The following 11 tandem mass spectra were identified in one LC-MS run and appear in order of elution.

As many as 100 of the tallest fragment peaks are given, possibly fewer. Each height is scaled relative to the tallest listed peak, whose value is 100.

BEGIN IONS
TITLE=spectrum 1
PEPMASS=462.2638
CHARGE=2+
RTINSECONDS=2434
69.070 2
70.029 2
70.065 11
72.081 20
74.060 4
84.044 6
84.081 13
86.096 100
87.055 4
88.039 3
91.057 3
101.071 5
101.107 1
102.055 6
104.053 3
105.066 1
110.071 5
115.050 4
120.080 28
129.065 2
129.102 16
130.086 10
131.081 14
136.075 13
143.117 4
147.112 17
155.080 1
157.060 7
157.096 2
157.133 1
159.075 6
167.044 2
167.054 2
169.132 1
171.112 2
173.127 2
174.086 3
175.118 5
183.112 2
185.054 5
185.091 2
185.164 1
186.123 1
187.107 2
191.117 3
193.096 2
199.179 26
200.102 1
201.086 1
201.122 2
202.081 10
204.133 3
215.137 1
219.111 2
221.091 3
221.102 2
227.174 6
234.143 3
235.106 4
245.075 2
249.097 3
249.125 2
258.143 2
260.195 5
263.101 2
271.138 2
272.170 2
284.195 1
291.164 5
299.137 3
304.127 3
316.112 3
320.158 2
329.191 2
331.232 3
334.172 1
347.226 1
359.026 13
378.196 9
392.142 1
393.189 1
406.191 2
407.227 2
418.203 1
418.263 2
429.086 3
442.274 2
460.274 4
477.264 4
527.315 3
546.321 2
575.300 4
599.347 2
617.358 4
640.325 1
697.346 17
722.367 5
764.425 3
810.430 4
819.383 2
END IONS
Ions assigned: imm. V (72.081), imm. K-NH3 (84.081), imm. L/I (86.096), imm. K (101.107), y1-H2O (129.102), y1-NH3 (130.086), imm. Y (136.075), internal-LG-CO (143.117), y1 (147.112), internal-LG (171.112), y2-H2O (186.123), y2-NH3 (187.107), internal-GY-CO (193.096), a2 (199.179), y2 (204.133), internal-GY (221.091), b2 (227.174), b3 (284.195), y3 (291.164), internal-GYV (320.158), internal-LGY (334.172), y4 (378.196), y5 (477.264), b5 (546.321), y6 (640.325), y7 (697.346), y8 (810.430)
Best hit: ILGYVSSGK 0.99
Monoisotopic mass: 922.5124 Da
Error: +0.7 ppm
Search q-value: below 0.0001
Precursor neutral mass: 922.513 Da
Residues the ladder does not order: none

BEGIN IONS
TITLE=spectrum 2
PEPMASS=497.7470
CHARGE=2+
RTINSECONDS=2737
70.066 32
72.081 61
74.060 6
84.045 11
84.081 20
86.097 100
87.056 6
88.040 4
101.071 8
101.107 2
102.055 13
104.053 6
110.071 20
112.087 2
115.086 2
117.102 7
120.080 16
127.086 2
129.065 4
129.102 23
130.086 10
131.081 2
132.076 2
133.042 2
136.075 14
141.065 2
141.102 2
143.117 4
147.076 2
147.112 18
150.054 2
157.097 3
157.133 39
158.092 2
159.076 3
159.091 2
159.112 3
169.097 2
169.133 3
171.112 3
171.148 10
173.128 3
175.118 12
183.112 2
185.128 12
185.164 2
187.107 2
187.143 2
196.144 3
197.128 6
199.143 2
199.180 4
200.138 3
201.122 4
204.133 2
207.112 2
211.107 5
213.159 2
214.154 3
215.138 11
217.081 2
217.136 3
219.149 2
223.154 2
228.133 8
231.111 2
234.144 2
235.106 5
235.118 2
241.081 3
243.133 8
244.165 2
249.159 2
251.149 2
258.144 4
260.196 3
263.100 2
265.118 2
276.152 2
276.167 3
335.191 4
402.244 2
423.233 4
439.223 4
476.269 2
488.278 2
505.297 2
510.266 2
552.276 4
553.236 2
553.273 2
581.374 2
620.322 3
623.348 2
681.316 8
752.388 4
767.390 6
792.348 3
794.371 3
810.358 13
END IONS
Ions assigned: imm. T (74.060), imm. E-H2O (84.045), imm. L/I (86.097), imm. E (102.055), imm. R-NH3 (112.087), imm. F (120.080), a2 (157.133), y1-NH3 (158.092), y1 (175.118), b2 (185.128), y2 (276.167), y3 (423.233), y4 (552.276), y5 (681.316), y6-H2O (792.348), y6 (810.358)
Best hit: ALEEEFTR 0.99
Monoisotopic mass: 993.4767 Da
Error: +2.7 ppm
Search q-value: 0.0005
Precursor neutral mass: 993.479 Da
Residues the ladder does not order: A1-L2

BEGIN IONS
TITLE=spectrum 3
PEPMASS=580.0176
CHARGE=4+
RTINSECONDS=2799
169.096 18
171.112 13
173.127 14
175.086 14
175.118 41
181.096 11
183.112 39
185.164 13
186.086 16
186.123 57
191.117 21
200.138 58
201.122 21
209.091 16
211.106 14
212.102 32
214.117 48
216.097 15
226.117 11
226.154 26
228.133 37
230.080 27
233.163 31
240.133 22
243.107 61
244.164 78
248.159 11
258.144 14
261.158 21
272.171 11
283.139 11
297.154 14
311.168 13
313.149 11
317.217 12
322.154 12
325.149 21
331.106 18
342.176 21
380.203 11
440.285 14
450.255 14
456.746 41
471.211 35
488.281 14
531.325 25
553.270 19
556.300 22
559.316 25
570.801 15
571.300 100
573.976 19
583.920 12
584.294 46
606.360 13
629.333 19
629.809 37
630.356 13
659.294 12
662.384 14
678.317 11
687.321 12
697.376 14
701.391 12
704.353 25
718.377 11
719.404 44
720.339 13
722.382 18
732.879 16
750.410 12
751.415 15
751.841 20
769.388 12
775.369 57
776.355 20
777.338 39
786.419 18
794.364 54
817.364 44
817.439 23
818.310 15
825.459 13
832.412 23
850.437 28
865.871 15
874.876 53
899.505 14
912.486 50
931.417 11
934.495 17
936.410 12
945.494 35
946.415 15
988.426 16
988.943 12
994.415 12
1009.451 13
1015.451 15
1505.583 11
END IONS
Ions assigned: y2-H2O (226.154), b3 (243.107), y2 (244.164), b4-NH3 (325.149), b4 (342.176), y5 (606.360), y10 2+ (629.809), y16 3+ (659.294), y11-H2O 2+ (678.317), y11 2+ (687.321), y6-NH3 (704.353), y12 2+ (751.841), y13 2+ (817.364), y7-H2O (832.412), y14-H2O 2+ (865.871), y14 2+ (874.876), y15 2+ (931.417)
Best hit: GGQVNLDMEDHRDEDFSKPK 0.99
Monoisotopic mass: 2316.0441 Da
Error: -1.2 ppm
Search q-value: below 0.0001
Precursor neutral mass: 2316.041 Da
Residues the ladder does not order: G1-Q3, H11-D15, F16-K18, P19-K20

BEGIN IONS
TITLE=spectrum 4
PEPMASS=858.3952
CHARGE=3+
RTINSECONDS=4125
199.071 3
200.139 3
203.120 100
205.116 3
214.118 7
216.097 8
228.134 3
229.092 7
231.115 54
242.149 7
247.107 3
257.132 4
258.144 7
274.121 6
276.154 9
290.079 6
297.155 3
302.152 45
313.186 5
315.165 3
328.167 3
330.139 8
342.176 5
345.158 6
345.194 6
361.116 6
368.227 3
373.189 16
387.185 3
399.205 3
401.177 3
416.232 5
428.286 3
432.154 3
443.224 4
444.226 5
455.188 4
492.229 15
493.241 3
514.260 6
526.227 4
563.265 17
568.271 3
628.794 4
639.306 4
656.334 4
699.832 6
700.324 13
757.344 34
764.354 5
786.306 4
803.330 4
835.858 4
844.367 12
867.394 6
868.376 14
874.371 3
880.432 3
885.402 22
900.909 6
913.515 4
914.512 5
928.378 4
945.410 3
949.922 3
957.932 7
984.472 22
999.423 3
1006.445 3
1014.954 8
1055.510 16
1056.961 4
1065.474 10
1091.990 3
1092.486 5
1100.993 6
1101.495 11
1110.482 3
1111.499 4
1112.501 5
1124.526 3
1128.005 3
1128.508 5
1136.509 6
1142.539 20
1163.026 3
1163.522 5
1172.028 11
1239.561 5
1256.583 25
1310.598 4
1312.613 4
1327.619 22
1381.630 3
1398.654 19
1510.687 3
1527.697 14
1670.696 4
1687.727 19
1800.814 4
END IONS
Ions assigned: internal-NL-CO (200.139), a2 (203.120), internal-AAA (214.118), internal-TN (216.097), internal-NL (228.134), internal-NN (229.092), b2 (231.115), internal-VAA (242.149), y2-H2O (258.144), internal-LC(cam) (274.121), y2 (276.154), internal-C(cam)E (290.079), b3 (302.152), internal-VAAA (313.186), internal-AAAT (315.165), internal-TNN (330.139), internal-NNL (342.176), a4 (345.194), internal-C(cam)EA (361.116), b4 (373.189), y3-H2O (387.185), internal-ATNN (401.177), a5 (416.232), internal-C(cam)EAA (432.154), internal-TNNL (443.224), b5 (444.226), y4 (492.229), y5 (563.265), y12 2+ (628.794), y14 2+ (699.832), y6 (700.324), y7 (757.344), y15 2+ (764.354), y16-NH3 2+ (835.858), y16 2+ (844.367), y8-H2O (867.394), y8-NH3 (868.376), y8 (885.402), y17 2+ (900.909), y18 2+ (957.932), y9 (984.472), y19-NH3 2+ (1006.445), y19 2+ (1014.954), y10 (1055.510), y20-NH3 2+ (1056.961), y20 2+ (1065.474), y21-H2O 2+ (1091.990), y21-NH3 2+ (1092.486), y21 2+ (1100.993), y21 2+ M+1 (1101.495), y11-H2O (1124.526), y22-NH3 2+ (1128.005), y22-NH3 2+ M+1 (1128.508), y22 2+ (1136.509), y11 (1142.539), y23-H2O 2+ (1163.026), y23-NH3 2+ (1163.522), y23 2+ (1172.028), y12-NH3 (1239.561), y12 (1256.583), y13-NH3 (1310.598), y13 (1327.619), y14-NH3 (1381.630), y14 (1398.654), y15 (1527.697), y16-NH3 (1670.696), y16 (1687.727), y17 (1800.814)
Best hit: MVAAATNNLC(cam)EAANSAVQGHASEEK 0.99
Monoisotopic mass: 2572.1646 Da
Error: -0.3 ppm
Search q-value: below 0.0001
Precursor neutral mass: 2572.164 Da
Residues the ladder does not order: M1-V2, S22-E23, E24-K25

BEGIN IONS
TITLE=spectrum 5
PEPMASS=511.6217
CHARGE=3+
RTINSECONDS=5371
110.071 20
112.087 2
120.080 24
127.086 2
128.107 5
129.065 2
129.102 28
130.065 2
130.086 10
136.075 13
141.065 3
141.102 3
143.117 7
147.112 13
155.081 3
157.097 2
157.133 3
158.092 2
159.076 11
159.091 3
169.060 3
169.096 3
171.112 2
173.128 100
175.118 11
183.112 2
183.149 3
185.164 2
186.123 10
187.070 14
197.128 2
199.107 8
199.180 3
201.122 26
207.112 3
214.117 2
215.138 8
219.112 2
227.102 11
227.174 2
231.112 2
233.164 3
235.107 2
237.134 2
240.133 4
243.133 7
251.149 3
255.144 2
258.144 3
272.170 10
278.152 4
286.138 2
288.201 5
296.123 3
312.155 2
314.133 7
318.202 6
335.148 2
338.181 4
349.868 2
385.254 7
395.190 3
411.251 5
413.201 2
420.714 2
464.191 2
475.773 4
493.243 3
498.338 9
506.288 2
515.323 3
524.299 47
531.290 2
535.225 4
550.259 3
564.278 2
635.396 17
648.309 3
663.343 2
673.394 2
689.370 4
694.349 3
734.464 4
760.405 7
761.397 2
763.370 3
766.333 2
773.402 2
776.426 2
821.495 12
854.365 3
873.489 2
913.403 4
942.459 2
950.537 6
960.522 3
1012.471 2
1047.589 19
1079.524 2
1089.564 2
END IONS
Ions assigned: imm. H (110.071), imm. R-NH3 (112.087), internal-GV-CO (129.102), internal-GV (157.097), y1-NH3 (158.092), internal-EG-CO (159.076), internal-EG-H2O (169.060), a2 (173.128), y1 (175.118), b2-H2O (183.112), internal-EG (187.070), internal-VP (197.128), internal-PE-CO (199.107), internal-LL-CO (199.180), b2 (201.122), internal-LE-CO (215.138), internal-PE (227.102), internal-LL (227.174), internal-VH (237.134), internal-LE (243.133), internal-HL (251.149), y2-NH3 (255.144), y2 (272.170), internal-EGV (286.138), internal-PES-H2O (296.123), b3-H2O (312.155), internal-PES (314.133), y5 2+ (318.202), y3 (385.254), y7 2+ (411.251), internal-VPES (413.201), y8 2+ (475.773), y4 (498.338), y9 2+ (524.299), internal-PESVH (550.259), y5 (635.396), internal-PESVHL (663.343), y6 (734.464), y7 (821.495), y8 (950.537), y9 (1047.589)
Best hit: SLEGVPESVHLLPR 0.99
Monoisotopic mass: 1531.8358 Da
Error: +4.8 ppm
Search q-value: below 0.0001
Precursor neutral mass: 1531.843 Da
Residues the ladder does not order: S1-L2, E3-V5

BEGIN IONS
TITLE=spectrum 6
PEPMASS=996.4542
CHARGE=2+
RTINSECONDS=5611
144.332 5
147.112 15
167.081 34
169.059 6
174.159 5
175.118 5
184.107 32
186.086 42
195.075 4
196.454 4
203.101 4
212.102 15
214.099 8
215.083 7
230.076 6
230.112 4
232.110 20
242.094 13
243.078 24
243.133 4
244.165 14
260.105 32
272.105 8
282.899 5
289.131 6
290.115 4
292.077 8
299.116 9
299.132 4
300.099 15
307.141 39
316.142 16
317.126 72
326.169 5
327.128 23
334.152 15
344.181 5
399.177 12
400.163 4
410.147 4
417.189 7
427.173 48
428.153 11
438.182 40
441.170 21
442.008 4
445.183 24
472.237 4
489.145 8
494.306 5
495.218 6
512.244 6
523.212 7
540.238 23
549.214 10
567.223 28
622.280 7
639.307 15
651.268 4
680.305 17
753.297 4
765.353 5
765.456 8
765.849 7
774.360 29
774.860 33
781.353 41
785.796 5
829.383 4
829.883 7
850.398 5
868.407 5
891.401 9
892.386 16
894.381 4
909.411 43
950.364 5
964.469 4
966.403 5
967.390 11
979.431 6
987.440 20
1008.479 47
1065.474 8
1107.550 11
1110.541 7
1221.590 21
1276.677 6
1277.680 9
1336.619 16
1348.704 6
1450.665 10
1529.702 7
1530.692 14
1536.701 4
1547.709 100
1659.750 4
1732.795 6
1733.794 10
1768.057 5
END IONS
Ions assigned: y1 (147.112), internal-PN-CO (184.107), internal-GQ (186.086), internal-PN (212.102), internal-ND (230.076), internal-QT (230.112), a2 (232.110), b2-H2O (242.094), b2-NH3 (243.078), internal-LE (243.133), b2 (260.105), a3 (289.131), y2-NH3 (290.115), internal-MC(cam) (292.077), b3-H2O (299.116), b3-NH3 (300.099), y2 (307.141), b3 (317.126), internal-TLE-H2O (326.169), internal-PND (327.128), internal-TLE (344.181), a4 (417.189), b4-H2O (427.173), b4-NH3 (428.153), y3 (438.182), internal-PNDN (441.170), b4 (445.183), internal-QTLE (472.237), internal-PNDNV (540.238), y4-H2O (549.214), y4 (567.223), internal-PNDNVV (639.307), y5 (680.305), b7-H2O (753.297), y13-H2O 2+ (765.353), y13-NH3 2+ (765.849), y13 2+ (774.360), y13 2+ M+1 (774.860), y6 (781.353), y14-H2O 2+ (829.383), y14-H2O 2+ M+1 (829.883), y7-H2O (891.401), y7-NH3 (892.386), y7 (909.411), b9-H2O (966.403), b9-NH3 (967.390), p-H2O 2+ (987.440), y8 (1008.479), b10-H2O (1065.474), y9 (1107.550), y10 (1221.590), y11 (1336.619), y12 (1450.665), y13-H2O (1529.702), y13-NH3 (1530.692), b14-H2O (1536.701), y13 (1547.709), y15 (1732.795), y15 M+1 (1733.794)
Best hit: QMGQPNDNVVQTLEMC(cam)K 0.99
Monoisotopic mass: 1990.8911 Da
Error: +1.4 ppm
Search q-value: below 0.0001
Precursor neutral mass: 1990.894 Da
Residues the ladder does not order: Q1-M2

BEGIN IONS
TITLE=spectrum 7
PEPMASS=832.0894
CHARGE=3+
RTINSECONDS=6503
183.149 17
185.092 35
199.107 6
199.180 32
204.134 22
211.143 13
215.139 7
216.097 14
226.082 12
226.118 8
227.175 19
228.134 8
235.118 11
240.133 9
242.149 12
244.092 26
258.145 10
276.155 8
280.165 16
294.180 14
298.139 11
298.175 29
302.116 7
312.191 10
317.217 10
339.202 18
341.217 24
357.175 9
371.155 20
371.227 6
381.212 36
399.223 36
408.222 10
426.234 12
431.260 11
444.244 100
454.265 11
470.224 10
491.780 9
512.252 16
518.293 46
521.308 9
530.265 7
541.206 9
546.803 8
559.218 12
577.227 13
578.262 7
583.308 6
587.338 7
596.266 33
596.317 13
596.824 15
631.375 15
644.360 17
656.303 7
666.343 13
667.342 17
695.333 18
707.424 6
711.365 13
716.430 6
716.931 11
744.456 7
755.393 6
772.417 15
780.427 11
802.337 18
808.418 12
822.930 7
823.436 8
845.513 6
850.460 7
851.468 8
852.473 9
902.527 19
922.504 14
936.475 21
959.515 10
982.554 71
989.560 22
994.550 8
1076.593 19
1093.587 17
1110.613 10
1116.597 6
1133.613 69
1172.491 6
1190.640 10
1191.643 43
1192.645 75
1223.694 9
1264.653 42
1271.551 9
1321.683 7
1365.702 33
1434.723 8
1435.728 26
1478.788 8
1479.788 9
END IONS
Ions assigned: internal-GAP (226.118), y2-H2O (258.145), y2 (276.155), internal-SIP-H2O (280.165), internal-PAE (298.139), internal-SIP (298.175), b3-H2O (302.116), internal-IQP (339.202), internal-VIQ (341.217), internal-PTGD (371.155), y4-H2O (426.234), y4 (444.244), internal-PTGDV (470.224), y9 2+ (491.780), y10-H2O 2+ (546.803), b6-H2O (559.218), b6 (577.227), internal-PTGDVI (583.308), y6 (644.360), y7-NH3 (755.393), y7 (772.417), b9 (802.337), y19 2+ (959.515), y9 (982.554), y10-NH3 (1093.587), y10 (1110.613), b13 (1172.491), y11 (1223.694), b14 (1271.551)
Best hit: TSMEGAPGAPTGDVIQPLQSIPAEK 0.90
Monoisotopic mass: 2493.2421 Da
Error: +1.7 ppm
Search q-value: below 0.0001
Precursor neutral mass: 2493.246 Da
Residues the ladder does not order: T1-A6, P7-A9, P10-D13, P17-L18, S20-I21, P22-A23, E24-K25

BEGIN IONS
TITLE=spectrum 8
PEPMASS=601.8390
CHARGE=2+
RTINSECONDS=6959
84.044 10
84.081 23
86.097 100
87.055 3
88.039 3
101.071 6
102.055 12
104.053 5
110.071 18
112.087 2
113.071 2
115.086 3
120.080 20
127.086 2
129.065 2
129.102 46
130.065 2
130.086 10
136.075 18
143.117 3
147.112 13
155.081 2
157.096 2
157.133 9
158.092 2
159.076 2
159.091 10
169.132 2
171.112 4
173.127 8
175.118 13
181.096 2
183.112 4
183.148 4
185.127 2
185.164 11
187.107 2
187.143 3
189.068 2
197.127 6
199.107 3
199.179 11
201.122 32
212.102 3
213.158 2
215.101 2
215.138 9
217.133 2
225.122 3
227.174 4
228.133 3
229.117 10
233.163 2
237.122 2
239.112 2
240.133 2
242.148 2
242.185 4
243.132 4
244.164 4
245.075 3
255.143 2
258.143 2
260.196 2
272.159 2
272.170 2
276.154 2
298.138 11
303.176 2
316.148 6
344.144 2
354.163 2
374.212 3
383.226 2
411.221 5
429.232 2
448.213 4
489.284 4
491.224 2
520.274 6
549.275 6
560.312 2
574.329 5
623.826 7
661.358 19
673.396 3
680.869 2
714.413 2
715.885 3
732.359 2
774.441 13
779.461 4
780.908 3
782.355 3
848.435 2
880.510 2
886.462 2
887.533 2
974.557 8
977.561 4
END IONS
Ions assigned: imm. Q-NH3 (84.044), imm. L/I (86.097), a1 (88.039), imm. Q (101.071), imm. R-NH3 (112.087), y1-NH3 (158.092), y1 (175.118), a2 (201.122), b2 (229.117), internal-SIA (272.159), b3-H2O (298.138), y2 (303.176), b3 (316.148), y3 (374.212), b4-H2O (411.221), b4 (429.232), y5 (574.329), y6 (661.358), y7 (774.441), y8 (887.533), y9 (974.557)
Best hit: DISLLSSIAQR 0.99
Monoisotopic mass: 1201.6667 Da
Error: -2.7 ppm
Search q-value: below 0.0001
Precursor neutral mass: 1201.663 Da
Residues the ladder does not order: D1-I2, S7-I8

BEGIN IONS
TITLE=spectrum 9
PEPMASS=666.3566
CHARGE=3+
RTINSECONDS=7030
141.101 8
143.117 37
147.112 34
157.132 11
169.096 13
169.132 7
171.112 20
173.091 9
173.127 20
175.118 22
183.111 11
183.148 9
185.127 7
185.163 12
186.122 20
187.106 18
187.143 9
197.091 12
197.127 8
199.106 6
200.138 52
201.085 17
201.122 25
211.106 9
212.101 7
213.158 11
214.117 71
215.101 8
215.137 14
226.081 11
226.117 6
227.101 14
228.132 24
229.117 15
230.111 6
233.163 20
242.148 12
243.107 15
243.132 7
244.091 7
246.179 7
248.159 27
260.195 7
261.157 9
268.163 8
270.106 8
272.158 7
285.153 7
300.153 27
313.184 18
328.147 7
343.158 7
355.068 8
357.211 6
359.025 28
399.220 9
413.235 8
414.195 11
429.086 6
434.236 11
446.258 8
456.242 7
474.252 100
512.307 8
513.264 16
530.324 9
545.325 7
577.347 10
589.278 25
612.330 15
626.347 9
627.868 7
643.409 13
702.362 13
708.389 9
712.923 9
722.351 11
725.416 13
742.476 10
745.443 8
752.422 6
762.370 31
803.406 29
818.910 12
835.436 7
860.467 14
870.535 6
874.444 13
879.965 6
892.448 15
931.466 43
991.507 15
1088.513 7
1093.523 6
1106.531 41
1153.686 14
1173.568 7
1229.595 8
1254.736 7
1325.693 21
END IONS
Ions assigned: y1 (147.112), a2 (186.122), b2-NH3 (197.091), internal-GAT-H2O (212.101), b2 (214.117), y4-NH3 2+ (229.117), internal-GAT (230.111), y2 (248.159), internal-NVA (285.153), internal-VAE (300.153), b3 (313.184), internal-PET (328.147), internal-VAEV (399.220), internal-AEVL (413.235), internal-NVAE (414.195), y4-H2O (456.242), y4 (474.252), b5 (513.264), y5 (589.278), b6 (612.330), y6 (702.362), b7-NH3 (708.389), b7 (725.416), y7 (803.406), y8 (874.444), y9 (931.466), y11 (1173.568)
Best hit: VNVAEVLVNQGATIDPETK 0.99
Monoisotopic mass: 1996.0477 Da
Error: +0.1 ppm
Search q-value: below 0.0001
Precursor neutral mass: 1996.048 Da
Residues the ladder does not order: V1-N2, A4-E5, N9-Q10, P16-E17

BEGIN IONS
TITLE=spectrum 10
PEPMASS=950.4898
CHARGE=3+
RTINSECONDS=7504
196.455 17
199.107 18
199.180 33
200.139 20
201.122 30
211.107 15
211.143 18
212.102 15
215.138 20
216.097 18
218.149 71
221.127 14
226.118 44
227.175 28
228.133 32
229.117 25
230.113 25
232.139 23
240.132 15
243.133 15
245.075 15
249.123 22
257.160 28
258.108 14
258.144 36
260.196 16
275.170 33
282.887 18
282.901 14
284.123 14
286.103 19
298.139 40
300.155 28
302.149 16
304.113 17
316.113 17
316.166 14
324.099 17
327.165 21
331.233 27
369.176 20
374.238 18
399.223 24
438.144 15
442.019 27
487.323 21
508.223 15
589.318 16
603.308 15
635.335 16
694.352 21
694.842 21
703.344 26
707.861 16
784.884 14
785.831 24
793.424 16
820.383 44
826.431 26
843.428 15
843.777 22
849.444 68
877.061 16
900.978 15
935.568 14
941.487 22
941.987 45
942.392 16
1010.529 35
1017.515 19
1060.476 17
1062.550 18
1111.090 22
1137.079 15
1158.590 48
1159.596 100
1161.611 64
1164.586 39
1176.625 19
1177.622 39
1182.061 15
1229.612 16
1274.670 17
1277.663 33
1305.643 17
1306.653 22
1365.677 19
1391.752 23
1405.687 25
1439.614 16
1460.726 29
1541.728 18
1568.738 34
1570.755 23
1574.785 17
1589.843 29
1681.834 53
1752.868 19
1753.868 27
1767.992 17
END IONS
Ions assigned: y2-H2O (257.160), y2-NH3 (258.144), y2 (275.170), b3-H2O (286.103), b3 (304.113), y3 (374.238), y4 (487.323), y11 2+ (707.861), b16 2+ (843.428), y22 3+ (849.444), y16 2+ (941.987), y17 2+ (1010.529), y8 (1017.515), y9 (1164.586), b21 2+ (1182.061), y10 (1277.663), y24-H2O 2+ (1365.677)
Best hit: TSDPQTSIHNALVAHLFQNC(cam)QLVQK 0.90
Monoisotopic mass: 2848.4290 Da
Error: +6.5 ppm
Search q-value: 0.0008
Precursor neutral mass: 2848.448 Da
Residues the ladder does not order: T1-D3, P4-I8, N10-A14, Q18-Q21, Q24-K25

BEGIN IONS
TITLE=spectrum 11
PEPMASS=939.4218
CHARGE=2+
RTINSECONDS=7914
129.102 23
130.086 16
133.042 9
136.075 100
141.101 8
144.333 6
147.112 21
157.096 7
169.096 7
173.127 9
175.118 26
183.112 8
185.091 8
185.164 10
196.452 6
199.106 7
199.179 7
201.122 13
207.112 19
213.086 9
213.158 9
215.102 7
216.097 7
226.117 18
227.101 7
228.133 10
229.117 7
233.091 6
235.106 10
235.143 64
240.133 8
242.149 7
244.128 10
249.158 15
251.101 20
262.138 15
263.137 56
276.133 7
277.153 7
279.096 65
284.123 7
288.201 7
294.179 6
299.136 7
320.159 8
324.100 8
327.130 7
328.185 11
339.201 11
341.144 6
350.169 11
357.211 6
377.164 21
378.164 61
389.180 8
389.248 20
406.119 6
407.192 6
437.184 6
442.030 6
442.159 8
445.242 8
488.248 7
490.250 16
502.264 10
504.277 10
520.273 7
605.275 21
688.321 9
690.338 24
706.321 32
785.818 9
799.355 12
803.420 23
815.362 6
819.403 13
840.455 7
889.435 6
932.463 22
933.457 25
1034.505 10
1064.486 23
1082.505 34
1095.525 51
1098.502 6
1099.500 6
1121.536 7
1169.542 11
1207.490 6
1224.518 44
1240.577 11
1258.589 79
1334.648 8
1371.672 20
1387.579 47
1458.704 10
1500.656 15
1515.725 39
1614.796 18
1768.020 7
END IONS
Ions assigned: y1-H2O (129.102), y1-NH3 (130.086), imm. C(cam) (133.042), imm. Y (136.075), y1 (147.112), y2-H2O (244.128), a2 (251.101), y2 (262.138), b2 (279.096), internal-DVL (328.185), a3 (350.169), y3 (377.164), b3 (378.164), internal-C(cam)MN (406.119), internal-LYC(cam) (437.184), y4 (490.250), y5 (605.275), y6 (706.321), y7 (819.403), y9 (1064.486), y10-NH3 (1207.490), y10 (1224.518), y11 (1387.579), y12 (1500.656)
Best hit: YDVLYC(cam)MNITDIDDK 0.99
Monoisotopic mass: 1876.8223 Da
Error: +3.6 ppm
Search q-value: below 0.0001
Precursor neutral mass: 1876.829 Da
Residues the ladder does not order: Y1-D2, M7-N8

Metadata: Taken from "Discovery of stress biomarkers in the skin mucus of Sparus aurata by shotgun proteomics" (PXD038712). The sample analysed here came from Sparus aurata. The digestion used trypsin. Data were collected on Q Exactive.